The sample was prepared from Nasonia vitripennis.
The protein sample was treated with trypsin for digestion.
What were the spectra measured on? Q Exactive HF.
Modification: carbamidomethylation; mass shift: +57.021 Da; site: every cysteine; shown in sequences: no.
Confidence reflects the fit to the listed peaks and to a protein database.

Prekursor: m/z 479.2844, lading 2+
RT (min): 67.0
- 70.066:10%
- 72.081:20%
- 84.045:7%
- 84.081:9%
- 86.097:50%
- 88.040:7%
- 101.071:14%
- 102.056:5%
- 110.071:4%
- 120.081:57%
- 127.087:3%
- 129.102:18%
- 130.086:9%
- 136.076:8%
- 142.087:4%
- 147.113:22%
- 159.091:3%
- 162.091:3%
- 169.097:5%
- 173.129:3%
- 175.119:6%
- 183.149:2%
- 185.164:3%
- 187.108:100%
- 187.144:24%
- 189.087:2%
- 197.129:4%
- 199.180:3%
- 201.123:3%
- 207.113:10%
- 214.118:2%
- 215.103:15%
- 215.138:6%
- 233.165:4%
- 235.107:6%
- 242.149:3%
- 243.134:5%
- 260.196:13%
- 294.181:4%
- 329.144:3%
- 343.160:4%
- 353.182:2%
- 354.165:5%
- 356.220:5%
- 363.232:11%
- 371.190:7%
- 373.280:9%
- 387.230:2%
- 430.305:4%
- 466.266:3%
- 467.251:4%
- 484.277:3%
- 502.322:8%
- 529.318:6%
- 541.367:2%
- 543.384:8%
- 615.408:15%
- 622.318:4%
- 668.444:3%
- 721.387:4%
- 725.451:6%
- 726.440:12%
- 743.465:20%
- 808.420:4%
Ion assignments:
* 147.11 = y1 +K
* 260.20 = y2 +L
* 373.28 = y3 +L
* 502.32 = y4 +E
* 615.41 = y5 +L
* 743.47 = y6 +Q
* 215.10 = b2 +DV
* 343.16 = b3 +Q
* 129.10 = y1-H2O
* 130.09 = y1-NH3
* 725.45 = y6-H2O
* 726.44 = y6-NH3
* 363.23 = y6-H2O 2+
* 88.04 = a1
* 187.11 = a2
* 215.14 = int. LE-CO
* 242.15 = int. QL
* 243.13 = int. LE
* 353.18 = int. QLE-H2O
* 356.22 = int. LEL
* 371.19 = int. QLE
* 484.28 = int. QLEL
* 72.08 = V immonium
* 84.05 = E-H2O immonium
* 84.08 = K-NH3 immonium
* 86.10 = L/I immonium
* 101.07 = Q immonium
* 102.06 = E immonium
Putative IDs:
1. DVQLELLK | high
Modifications: none | Molecular formula: C43H76N10O14 | Mass error: -0.0 ppm | Matched intensity: 64% | Bonds covered: 6 of 7 | Precursor neutral mass: 956.554 Da | Order taken from the database: D1-V2